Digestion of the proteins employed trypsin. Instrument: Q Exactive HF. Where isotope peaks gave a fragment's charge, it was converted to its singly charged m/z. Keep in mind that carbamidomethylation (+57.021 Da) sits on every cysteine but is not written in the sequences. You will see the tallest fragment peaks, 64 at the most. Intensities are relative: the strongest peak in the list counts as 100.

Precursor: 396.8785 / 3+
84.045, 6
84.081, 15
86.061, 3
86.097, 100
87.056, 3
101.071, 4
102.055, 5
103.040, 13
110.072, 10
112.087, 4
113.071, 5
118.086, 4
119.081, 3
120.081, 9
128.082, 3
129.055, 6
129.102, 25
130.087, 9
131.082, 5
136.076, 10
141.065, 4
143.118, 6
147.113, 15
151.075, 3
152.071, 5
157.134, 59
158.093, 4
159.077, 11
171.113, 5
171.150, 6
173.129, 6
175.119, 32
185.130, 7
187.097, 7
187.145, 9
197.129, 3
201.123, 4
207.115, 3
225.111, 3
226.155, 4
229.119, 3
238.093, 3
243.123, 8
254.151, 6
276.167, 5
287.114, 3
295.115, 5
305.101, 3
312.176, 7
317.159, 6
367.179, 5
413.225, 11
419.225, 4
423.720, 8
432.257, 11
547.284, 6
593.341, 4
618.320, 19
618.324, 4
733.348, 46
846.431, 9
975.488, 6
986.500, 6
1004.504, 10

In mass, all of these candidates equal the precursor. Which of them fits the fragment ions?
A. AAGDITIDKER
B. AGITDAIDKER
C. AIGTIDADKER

C

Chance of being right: 99%
Assigned peaks:
175.12  y1
432.26  y3
547.28  y4
618.32  y5
733.35  y6
367.18  y6²⁺
846.43  y7
423.72  y7²⁺
1004.50  y9
185.13  b2
158.09  y1-NH3
986.50  y9-H2O
157.13  a2
131.08  int GT-CO
141.07  int GT-H2O
143.12  int IG-CO
159.08  int GT
171.11  int IG
201.12  int ID-CO
229.12  int ID
84.05  immonium E-H2O
84.08  immonium K-NH3
86.10  immonium L/I
102.06  immonium E
112.09  immonium R-NH3